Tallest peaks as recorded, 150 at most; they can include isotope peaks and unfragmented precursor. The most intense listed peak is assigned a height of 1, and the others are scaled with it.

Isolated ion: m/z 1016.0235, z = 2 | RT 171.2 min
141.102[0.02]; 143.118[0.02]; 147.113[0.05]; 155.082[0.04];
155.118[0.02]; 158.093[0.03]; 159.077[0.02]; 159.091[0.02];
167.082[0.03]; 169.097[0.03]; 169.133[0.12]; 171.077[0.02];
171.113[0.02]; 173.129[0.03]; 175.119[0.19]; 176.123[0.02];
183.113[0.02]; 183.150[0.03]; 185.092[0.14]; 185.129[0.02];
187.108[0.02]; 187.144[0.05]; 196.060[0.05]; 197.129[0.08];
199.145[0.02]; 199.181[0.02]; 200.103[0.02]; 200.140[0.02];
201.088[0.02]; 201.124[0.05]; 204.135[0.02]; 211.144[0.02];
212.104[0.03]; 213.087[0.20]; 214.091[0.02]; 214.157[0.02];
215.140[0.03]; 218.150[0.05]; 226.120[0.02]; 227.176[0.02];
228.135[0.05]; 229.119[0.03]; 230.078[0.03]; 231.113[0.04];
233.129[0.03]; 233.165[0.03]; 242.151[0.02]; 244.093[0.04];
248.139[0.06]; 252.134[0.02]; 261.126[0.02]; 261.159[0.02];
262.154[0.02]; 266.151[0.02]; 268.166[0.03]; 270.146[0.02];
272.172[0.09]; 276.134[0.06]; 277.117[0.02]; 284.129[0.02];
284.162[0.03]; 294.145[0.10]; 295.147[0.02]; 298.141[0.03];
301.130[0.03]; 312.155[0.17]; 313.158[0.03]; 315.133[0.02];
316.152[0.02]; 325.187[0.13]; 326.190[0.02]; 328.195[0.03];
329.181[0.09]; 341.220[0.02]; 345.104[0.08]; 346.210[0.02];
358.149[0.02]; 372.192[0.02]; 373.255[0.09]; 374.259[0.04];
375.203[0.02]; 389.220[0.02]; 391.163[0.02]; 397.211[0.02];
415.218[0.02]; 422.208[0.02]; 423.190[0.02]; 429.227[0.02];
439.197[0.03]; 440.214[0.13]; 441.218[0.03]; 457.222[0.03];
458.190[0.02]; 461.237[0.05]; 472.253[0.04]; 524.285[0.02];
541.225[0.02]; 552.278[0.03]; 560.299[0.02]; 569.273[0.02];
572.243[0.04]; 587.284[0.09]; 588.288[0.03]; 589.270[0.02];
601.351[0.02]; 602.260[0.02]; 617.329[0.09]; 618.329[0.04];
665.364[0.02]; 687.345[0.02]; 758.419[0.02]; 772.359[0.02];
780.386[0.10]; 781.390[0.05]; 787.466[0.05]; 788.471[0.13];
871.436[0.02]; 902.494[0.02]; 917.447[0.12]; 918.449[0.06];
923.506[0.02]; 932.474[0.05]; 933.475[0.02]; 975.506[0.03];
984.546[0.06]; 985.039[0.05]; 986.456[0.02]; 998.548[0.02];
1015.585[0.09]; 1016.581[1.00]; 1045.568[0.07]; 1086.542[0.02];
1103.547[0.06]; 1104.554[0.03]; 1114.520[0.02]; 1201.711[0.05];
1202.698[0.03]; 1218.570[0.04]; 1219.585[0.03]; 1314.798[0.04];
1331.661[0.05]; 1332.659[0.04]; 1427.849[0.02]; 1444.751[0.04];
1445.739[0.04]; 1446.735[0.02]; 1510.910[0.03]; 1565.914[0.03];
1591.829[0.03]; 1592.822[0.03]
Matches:
  DPVQFIIDSVHYGVDQAK	99%
Modifications: none; Molecular formula: C92H139N23O29; Monoisotopic mass: 2030.0109 Da; Mass error: +10.6 ppm; Bond coverage: 15 of 17; Protein: EF-hand domain-containing protein (CHLRE_01g034550v5, A0A2K3E6Z0); Residues whose order the peaks leave open: D1-P2, S9-V10
Interpreted peaks:
* 147.113 = y1
* 218.150 = y2
* 346.210 = y3
* 461.237 = y4
* 560.299 = y5
* 617.329 = y6
* 780.386 = y7
* 917.447 = y8
* 1103.547 = y10
* 552.278 = y10(2+)
* 1218.570 = y11
* 1331.661 = y12
* 1444.751 = y13
* 1591.829 = y14
* 213.087 = b2
* 312.155 = b3
* 440.214 = b4
* 587.284 = b5
* 200.140 = y2-H2O
* 201.124 = y2-NH3
* 329.181 = y3-NH3
* 294.145 = b3-H2O
* 422.208 = b4-H2O
* 423.190 = b4-NH3
* 569.273 = b5-H2O
* 185.092 = a2
* 284.162 = a3
* 298.141 = internal IDS-H2O
* 315.133 = internal DQA
* 316.152 = internal IDS
* 325.187 = internal PVQ
* 358.149 = internal HYG
* 375.203 = internal VQF
* 389.220 = internal QFI
* 415.218 = internal IDSV
* 439.197 = internal DSVH
* 457.222 = internal VHYG
* 472.253 = internal PVQF
* 214.091 = b2+i
* 295.147 = b3-H2O+i
* 313.158 = b3+i
* 326.190 = internal PVQ+i
* 441.218 = b4+i
* 588.288 = b5+i
* 618.329 = y6+i
* 781.390 = y7+i
* 918.449 = y8+i
* 1104.554 = y10+i
* 1332.659 = y12+i
* 1592.822 = y14+i

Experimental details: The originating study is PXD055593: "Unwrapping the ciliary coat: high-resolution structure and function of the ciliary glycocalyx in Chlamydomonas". Sample origin: Chlamydomonas reinhardtii. Sample conditions: strain: M32; genotype: wild type; material: isolated cilia. Protease used: trypsin. The spectra come from Q Exactive HF, and fragmentation was by HCD.